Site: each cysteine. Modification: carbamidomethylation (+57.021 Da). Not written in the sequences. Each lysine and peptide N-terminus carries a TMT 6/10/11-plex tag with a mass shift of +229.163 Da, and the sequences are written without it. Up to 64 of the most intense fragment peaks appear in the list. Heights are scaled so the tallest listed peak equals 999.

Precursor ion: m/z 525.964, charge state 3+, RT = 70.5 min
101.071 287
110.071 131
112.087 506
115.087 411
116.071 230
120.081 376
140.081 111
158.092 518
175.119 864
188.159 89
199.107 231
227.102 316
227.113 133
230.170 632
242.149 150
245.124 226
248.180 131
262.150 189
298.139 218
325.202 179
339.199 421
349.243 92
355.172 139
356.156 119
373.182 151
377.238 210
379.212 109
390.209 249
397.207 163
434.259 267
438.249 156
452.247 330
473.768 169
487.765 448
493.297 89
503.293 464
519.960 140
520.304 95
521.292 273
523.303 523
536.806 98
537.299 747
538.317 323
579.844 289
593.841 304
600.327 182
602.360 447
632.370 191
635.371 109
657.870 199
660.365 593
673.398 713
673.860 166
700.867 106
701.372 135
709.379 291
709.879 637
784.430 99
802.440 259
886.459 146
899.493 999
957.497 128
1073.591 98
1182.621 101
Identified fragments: 175.119 y1 | 262.150 y2 | 390.209 y3 | 503.293 y4 | 602.360 y5 | 673.398 y6 | 802.440 y7 | 899.493 y8 | 600.327 y11++ | 377.238 b1 | 434.259 b2 | 521.292 b3 | 339.199 b4++ | 452.247 b6++ | 487.765 b7++ | 1073.591 b8 | 537.299 b8++ | 593.841 b9++ | 657.870 b10++ | 158.092 y1-NH3 | 245.124 y2-NH3 | 373.182 y3-NH3 | 784.430 y7-H2O | 1182.621 y11-NH3 | 660.365 b4-NH3 | 379.212 b5-NH3++ | 886.459 b6-NH3 | 957.497 b7-NH3 | 349.243 a1 | 493.297 a3 | 519.960 precursor-H2O+++ | 199.107 int(PE-CO) | 227.102 int(PE) | 242.149 int(IQ) | 298.139 int(PEA) | 397.207 int(PEAV) | 101.071 imm Q | 112.087 imm R-NH3 | 120.081 imm F | 230.170 tag ion
Top candidate: FGSRPEAVIQSR (99%)
Chemical formula: C66[13C]4H115N20[15N]O20 | Calculated monoisotopic mass: 1574.8732 Da | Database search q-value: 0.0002 | Protein: LIM domain and actin-binding protein 1 (Lima1, Q9ERG0) | Measured neutral mass: 1574.870 Da | Residues whose order the peaks leave open: none

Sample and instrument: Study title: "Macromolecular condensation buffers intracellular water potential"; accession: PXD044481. The sample under study is from Mus musculus. Recorded for this sample: material: primary lung fibroblasts; tmt channels: control, hypoosmotic, hyperosmotic, low temperature, high temperature (duplicates) mixed in one run. Enzyme: trypsin. How were the spectra acquired? On Q Exactive, using HCD.